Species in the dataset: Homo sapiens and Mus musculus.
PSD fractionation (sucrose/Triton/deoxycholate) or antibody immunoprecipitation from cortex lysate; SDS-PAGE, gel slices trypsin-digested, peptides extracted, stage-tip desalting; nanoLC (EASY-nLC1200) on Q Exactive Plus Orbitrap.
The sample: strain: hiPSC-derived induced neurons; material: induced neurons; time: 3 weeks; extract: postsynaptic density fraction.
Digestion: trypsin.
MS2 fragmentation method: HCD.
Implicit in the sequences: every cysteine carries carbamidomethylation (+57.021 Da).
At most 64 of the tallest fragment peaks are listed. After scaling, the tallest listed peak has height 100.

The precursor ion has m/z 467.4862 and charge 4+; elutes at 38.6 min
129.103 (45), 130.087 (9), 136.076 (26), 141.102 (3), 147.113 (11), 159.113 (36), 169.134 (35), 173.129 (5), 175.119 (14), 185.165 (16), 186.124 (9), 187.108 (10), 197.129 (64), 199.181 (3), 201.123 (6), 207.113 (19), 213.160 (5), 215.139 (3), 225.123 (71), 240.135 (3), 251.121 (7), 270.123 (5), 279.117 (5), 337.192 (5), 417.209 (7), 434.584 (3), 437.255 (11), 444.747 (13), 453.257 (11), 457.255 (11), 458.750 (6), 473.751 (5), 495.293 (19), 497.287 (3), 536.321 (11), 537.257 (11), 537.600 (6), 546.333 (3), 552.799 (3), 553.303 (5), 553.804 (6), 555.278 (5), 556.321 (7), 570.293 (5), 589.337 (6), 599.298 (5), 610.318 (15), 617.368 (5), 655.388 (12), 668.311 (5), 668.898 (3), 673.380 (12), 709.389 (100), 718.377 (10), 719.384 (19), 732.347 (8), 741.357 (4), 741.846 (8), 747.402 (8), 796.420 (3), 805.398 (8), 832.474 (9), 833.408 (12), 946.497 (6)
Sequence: ASVKEQDYLCHVYVR (prob. 0.99)
Modifications: only the fixed ones
Theoretical neutral mass: 1865.9094 Da
Precursor error: +3.4 ppm
Intensity explained: 20%
Bonds covered: 11 of 14
Taxon: Homo sapiens
Measured neutral mass: 1865.916 Da
Order not shown by the fragments: E5-D7, Y13-V14
Ion assignments:
- Imm-Y, 136.076
- y(1), 175.119
- y(5), 673.380
- y(6), 833.408
- y(4), 536.321
- y(12)³⁺, 537.257
- y(3), 437.255
- y(12)²⁺, 805.398
- y(11)-H2O²⁺, 732.347
- y(6)²⁺, 417.209
- y(7), 946.497
- y(13)³⁺, 570.293
- y(14)³⁺, 599.298
- y(8)²⁺, 555.278
- y(5)²⁺, 337.192
- y(10)-NH3²⁺, 668.311
- y(7)²⁺, 473.751
- y(11)²⁺, 741.357
- b(3)-H2O, 240.135